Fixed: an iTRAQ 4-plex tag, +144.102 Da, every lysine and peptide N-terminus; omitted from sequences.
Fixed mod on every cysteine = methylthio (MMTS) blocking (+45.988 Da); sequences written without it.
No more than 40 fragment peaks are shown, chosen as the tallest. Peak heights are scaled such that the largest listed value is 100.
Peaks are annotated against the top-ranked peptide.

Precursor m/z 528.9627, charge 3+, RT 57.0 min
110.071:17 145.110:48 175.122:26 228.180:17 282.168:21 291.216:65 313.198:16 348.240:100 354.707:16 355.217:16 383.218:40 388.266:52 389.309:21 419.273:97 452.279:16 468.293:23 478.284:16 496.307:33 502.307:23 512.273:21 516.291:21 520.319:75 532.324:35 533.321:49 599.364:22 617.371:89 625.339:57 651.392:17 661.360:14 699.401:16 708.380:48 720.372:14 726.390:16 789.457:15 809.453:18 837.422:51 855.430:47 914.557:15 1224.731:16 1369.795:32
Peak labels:
291.22	y1 +K
348.24	y2 +G
419.27	y3 +A
520.32	y4 +T
617.37	y5 +P
282.17	b1 +H
383.22	b2 +T
496.31	b3 +L
625.34	b4 +E
726.39	b5 +T
855.43	b6 +E
502.31	y4-H2O
599.36	y5-H2O
478.28	b3-H2O
708.38	b5-H2O
837.42	b6-H2O
355.22	a2
110.07	H immonium
145.11	whole tag
Putative peptide: HTLETELPTAGK
Confidence: secure
Other contenders: none
Modifications: only the fixed ones; Formula: C64[13C]6H117N17[15N]2O22; Calculated mass: 1583.8763 Da; Bond coverage: 11 of 11; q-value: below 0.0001; Species: Acidithiobacillus ferrooxidans; Precursor neutral mass: 1583.866 Da; Residues whose order the peaks leave open: none

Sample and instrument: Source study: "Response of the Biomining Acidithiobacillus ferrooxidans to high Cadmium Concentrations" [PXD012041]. Material from Acidithiobacillus ferrooxidans ATCC 53993 was analysed. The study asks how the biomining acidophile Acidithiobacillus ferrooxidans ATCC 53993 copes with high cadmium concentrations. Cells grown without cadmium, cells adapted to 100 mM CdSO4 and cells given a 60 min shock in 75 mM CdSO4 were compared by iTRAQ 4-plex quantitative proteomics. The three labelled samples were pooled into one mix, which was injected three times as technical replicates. Conditions of this sample: strain: ATCC 53993; material: cells; itraq mix: control (114), adapted to 100 mM CdSO4 (115), 60 min shock in 75 mM CdSO4 (116). Digestion of the proteins employed trypsin. Instrument = TripleTOF 5600.